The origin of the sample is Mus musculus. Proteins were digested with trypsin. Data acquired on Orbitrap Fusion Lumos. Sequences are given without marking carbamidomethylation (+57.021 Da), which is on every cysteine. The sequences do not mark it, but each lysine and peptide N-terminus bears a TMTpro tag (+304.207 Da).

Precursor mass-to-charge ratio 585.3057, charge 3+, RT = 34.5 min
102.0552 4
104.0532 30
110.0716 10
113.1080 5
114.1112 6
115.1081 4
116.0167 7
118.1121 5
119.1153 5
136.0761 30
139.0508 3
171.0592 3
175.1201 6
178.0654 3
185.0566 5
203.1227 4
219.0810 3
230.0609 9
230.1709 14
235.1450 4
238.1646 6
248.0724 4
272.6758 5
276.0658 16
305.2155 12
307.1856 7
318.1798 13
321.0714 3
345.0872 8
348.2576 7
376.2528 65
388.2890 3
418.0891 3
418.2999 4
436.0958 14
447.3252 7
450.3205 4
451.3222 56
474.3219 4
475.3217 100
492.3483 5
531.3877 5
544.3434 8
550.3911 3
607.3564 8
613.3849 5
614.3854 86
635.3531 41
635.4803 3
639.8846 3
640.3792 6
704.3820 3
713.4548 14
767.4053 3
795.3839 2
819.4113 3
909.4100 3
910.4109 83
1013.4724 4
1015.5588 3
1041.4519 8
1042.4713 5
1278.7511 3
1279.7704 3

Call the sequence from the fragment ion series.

The precursor at m/z 585.3057 with charge 3+ has a neutral mass of 1752.895 Da.

y series, read from the C-terminus, beginning at water plus a proton (19.018):
y1 451.3222: +432.3044 = K(+304.21)
y2 614.3854: +163.0632 = Y
y3 713.4548: +99.0694 = V
Interval from the last y ion to the full peptide (MH+): 1040.45 = an unassigned stretch

b ladder as read from the N-terminus, with a proton (1.007) as the base:
b1 376.2528: +375.2455 = A with the terminal +304.21
b2 475.3217: +99.0689 = V
b3 635.3531: +160.0314 = C(+57.02)
b4 795.3839: +160.0308 = C(+57.02)
b5 910.4109: +115.0270 = D
b6 1041.4519: +131.0410 = M
From the last b ion up to MH+ less water: 694.44 = an unassigned stretch

It matches AVCCDMVYK, which is 1752.886 Da by calculation.

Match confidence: confident, 99%
Peak annotations:
| m/z | ion |
|---|---|
| 451.3222 | y1 |
| 614.3854 | y2 |
| 713.4548 | y3 |
| 376.2528 | b1 |
| 475.3217 | b2 |
| 635.3531 | b3 |
| 795.3839 | b4 |
| 910.4109 | b5 |
| 1041.4519 | b6 |
| 348.2576 | a1 |
| 447.3252 | a2 |
| 607.3564 | a3 |
| 248.0724 | CD-CO internal |
| 276.0658 | CD internal |
| 321.0714 | CC internal |
| 436.0958 | CCD internal |
| 104.0532 | immonium M |
| 136.0761 | immonium Y |
| 305.2155 | cleaved tag |